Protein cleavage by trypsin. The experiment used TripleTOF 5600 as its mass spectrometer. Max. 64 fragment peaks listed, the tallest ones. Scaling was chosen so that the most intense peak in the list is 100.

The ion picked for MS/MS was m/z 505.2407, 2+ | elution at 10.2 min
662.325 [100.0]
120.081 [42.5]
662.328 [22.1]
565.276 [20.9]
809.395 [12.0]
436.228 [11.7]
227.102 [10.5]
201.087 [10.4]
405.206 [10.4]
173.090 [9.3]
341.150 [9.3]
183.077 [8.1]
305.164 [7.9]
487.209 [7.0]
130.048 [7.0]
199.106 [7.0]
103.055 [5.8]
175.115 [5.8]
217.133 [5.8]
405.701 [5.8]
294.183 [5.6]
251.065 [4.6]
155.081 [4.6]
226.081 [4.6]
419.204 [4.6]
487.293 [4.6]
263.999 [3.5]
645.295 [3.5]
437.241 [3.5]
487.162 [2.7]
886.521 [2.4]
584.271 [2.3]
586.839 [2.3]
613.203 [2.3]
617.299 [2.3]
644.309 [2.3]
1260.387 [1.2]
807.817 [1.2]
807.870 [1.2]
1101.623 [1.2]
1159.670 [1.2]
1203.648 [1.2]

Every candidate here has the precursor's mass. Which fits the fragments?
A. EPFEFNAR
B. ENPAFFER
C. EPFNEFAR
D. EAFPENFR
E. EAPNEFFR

It's D: EAFPENFR. Tally of matched b and y ions: 1 for A, 1 for B, 1 for C, 6 for D and 3 for E.

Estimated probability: 99%
Annotation: 120.081 imm(F); 173.090 a2; 183.077 b2-18; 199.106 PE-28 internal; 201.087 b2; 227.102 PE internal; 305.164 y2-17; 405.206 y6^2; 419.204 y3-17; 436.228 y3; 565.276 y4; 644.309 y5-18; 645.295 y5-17; 662.325 y5; 809.395 y6